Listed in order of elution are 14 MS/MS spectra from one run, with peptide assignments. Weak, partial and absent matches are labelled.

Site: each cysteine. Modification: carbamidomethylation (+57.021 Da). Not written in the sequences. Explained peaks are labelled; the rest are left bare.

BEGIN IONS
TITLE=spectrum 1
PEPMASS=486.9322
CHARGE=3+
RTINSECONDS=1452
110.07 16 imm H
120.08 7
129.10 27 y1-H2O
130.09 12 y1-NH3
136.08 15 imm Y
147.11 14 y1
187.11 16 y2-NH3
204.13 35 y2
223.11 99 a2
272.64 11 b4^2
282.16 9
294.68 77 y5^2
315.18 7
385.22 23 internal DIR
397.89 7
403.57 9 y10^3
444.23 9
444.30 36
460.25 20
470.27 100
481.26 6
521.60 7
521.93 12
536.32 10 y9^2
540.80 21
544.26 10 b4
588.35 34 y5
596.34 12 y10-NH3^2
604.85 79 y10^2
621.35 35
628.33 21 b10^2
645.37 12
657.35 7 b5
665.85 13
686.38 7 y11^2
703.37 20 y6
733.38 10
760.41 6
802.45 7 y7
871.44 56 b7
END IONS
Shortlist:
  SYHRIVDIRDGK 0.99

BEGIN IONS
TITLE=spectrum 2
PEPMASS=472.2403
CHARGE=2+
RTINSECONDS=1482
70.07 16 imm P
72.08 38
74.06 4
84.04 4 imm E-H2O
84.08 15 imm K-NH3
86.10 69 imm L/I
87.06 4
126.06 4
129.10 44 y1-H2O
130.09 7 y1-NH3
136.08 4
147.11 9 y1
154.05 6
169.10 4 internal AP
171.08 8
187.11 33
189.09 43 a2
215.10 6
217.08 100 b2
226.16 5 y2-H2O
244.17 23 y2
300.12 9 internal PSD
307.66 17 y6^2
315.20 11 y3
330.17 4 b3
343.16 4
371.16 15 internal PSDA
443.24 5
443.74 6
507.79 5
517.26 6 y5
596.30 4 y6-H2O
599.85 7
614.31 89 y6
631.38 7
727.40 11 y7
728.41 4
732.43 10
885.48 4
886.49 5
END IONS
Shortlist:
  SEIPSDAPK 0.99

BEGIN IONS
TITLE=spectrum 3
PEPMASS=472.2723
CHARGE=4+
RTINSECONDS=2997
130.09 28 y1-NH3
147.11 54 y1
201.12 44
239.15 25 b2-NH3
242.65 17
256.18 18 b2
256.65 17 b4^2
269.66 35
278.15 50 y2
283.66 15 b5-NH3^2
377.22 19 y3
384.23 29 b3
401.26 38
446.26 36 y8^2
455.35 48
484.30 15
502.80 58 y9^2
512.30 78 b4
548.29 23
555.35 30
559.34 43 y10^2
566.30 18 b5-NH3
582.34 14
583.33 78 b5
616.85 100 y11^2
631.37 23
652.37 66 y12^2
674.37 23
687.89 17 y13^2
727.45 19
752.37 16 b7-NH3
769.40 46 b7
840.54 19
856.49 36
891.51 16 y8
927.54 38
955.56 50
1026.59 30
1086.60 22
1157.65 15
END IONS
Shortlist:
  VRQQAADLISRTAVVMK 0.99

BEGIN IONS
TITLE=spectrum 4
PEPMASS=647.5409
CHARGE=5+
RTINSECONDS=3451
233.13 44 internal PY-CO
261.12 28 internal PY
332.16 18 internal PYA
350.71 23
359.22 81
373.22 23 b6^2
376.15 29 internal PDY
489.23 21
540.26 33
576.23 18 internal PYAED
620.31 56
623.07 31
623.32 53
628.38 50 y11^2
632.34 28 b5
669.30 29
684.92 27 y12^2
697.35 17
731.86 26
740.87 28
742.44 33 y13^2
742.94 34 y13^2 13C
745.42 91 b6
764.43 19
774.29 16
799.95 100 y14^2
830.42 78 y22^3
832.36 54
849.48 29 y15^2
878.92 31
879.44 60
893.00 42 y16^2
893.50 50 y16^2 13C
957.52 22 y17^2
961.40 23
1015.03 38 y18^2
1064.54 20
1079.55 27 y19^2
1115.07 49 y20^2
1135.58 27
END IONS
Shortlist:
  KKPDYLPYAEDESVDDLAQQKPRSILSK 0.90

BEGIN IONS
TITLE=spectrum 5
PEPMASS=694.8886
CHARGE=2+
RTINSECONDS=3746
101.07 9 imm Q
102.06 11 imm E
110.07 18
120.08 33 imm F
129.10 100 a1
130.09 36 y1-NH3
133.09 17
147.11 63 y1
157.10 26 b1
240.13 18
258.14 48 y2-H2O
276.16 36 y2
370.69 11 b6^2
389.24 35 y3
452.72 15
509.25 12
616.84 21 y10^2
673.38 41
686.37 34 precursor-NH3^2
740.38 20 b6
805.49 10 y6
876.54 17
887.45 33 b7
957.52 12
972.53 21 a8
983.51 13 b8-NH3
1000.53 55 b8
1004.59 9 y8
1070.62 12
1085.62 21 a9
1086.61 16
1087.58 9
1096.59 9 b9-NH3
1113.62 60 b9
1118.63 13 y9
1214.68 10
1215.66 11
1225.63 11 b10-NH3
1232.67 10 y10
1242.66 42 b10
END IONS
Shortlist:
  [Carbamyl]-LNNQARFILEK 0.99

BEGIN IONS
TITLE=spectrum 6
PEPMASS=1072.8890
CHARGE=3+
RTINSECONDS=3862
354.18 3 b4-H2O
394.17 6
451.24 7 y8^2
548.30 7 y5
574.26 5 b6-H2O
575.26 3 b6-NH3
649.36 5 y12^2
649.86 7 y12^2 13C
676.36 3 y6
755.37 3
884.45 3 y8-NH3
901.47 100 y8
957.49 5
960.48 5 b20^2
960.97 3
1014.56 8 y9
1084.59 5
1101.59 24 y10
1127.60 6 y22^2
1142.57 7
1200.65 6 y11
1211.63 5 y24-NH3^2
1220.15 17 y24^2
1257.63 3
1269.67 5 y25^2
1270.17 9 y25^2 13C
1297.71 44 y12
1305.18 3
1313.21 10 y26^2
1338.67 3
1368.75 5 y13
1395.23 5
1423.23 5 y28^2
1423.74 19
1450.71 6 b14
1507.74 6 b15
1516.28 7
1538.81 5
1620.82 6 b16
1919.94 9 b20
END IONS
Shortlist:
  SVGQGYSVGQSMRLGLGGNAPVSIPQQSQSVK 0.99

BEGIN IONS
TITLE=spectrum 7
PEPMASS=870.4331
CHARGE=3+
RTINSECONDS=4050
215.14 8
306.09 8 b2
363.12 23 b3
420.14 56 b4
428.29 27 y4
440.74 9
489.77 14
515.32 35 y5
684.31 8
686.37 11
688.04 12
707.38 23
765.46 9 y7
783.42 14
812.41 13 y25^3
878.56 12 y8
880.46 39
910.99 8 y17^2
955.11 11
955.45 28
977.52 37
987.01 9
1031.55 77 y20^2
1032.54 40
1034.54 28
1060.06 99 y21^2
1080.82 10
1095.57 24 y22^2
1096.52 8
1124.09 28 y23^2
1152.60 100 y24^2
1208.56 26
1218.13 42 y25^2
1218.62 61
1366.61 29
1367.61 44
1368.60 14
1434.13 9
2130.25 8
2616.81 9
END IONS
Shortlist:
  [Carbamyl]-MMGGAGPGSSLEARSPSDLHISPLAK 0.90

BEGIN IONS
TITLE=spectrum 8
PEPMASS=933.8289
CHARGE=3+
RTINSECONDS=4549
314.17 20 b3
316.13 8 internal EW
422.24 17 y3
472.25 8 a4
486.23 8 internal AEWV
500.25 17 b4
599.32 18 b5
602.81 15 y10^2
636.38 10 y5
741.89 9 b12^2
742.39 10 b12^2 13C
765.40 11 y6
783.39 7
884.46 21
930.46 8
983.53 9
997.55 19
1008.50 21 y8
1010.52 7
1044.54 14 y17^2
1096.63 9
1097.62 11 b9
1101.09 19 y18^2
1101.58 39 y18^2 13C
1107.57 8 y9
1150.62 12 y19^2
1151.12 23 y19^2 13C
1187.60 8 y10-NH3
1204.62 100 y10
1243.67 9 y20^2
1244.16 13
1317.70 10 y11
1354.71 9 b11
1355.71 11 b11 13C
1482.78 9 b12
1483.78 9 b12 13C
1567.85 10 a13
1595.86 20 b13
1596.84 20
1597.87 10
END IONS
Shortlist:
  LAEWVLTQREQQLPVNEETLFQK 0.99

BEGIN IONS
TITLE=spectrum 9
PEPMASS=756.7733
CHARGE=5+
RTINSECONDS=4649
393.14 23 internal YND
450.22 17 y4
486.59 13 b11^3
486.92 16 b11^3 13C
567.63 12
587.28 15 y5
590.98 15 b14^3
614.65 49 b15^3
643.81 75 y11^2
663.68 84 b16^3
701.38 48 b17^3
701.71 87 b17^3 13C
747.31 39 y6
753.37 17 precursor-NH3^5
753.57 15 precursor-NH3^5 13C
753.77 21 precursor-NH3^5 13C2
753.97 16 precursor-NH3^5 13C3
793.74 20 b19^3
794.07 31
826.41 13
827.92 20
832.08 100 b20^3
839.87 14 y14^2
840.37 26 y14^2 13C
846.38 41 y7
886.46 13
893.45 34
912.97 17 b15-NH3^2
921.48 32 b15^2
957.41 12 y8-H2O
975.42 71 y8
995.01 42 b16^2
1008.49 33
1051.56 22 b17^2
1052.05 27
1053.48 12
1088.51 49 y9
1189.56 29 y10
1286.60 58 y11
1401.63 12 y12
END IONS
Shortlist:
  [Gln->pyro-Glu]-QCRIYRVRINDLEAAFIYNDPTLEVCHSESK 0.90

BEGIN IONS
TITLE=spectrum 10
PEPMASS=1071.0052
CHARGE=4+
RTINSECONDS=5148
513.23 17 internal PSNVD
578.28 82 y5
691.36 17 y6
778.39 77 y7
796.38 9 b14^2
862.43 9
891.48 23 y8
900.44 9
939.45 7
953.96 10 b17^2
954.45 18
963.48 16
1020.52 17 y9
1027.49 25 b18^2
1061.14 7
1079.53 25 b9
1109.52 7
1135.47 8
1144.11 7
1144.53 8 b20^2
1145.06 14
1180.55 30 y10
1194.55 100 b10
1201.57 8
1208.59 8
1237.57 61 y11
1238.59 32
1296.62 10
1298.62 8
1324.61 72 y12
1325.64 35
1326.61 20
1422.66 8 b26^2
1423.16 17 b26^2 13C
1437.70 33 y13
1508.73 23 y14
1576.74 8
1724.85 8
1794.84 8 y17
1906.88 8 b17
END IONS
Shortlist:
  ACTYIRSNLDPSNVDSLFYAAQASQALSGCEISISNETK 0.90

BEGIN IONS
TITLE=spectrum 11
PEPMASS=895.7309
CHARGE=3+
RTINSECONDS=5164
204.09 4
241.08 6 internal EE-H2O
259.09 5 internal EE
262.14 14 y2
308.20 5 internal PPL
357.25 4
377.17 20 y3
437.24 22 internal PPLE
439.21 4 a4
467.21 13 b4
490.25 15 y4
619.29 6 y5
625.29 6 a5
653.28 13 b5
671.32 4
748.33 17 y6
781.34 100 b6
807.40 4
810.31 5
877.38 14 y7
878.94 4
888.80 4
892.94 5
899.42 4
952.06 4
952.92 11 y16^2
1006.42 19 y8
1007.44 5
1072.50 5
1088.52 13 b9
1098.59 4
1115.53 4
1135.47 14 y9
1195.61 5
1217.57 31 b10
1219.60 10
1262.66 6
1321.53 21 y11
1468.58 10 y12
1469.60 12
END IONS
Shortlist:
  [Gln->pyro-Glu]-QAFHWQPPLEFGEEEEEEIDDK 0.99

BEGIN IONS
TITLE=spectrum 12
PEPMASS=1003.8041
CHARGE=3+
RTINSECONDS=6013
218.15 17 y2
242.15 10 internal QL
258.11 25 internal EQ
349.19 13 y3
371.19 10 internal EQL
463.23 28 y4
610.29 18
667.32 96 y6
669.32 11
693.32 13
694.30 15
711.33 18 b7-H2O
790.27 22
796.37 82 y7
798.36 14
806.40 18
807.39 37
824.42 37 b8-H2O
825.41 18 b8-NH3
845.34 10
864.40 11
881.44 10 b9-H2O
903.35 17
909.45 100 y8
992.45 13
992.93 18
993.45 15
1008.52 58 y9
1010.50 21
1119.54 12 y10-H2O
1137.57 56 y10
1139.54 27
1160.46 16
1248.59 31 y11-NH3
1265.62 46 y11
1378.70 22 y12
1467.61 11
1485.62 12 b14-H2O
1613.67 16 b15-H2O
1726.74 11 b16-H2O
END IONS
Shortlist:
  LDLNGN[Deamidated]TLGEEGCEQLQEVLEGFNMAK 0.65
  LDLN[Deamidated]GNTLGEEGCEQLQEVLEGFNMAK 0.20
The site of the modification is ambiguous.

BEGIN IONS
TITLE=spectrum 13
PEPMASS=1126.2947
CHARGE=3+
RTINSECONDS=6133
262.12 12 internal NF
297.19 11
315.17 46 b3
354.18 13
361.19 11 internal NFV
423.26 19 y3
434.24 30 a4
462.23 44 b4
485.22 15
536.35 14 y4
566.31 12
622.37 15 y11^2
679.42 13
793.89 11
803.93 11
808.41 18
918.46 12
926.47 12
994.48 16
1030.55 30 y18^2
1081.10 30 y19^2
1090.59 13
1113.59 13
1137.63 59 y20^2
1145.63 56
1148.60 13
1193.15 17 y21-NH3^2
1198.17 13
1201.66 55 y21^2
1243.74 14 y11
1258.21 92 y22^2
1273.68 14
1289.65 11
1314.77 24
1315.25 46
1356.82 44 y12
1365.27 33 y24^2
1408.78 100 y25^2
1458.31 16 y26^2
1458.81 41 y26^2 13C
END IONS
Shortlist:
  SLNFVSTLLQITMSEQLDLPVRQAGVIYLK 0.90

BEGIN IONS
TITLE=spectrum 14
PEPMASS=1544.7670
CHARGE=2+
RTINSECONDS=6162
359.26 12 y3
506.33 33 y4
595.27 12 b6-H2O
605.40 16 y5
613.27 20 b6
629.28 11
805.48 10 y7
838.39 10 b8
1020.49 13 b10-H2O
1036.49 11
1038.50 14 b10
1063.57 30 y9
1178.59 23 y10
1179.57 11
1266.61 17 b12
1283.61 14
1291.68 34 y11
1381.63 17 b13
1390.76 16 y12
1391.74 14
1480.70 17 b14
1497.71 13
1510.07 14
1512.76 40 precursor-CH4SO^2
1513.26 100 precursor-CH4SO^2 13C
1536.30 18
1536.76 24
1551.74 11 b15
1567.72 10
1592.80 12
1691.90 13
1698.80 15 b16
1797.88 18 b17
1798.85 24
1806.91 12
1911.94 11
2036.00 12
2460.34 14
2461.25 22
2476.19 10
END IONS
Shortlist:
  VMAHSSPQSILDDVAM[Oxidation]VLDEEAEVFIVK 0.99

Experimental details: The sample is from Homo sapiens. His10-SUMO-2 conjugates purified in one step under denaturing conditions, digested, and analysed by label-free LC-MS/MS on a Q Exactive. Sample details: strain: U2OS; treatment: hydroxyurea; time: 2 h; extract: His10-SUMO-2 conjugate purification (denaturing). Proteolysis was carried out with trypsin. The method of fragmentation was HCD.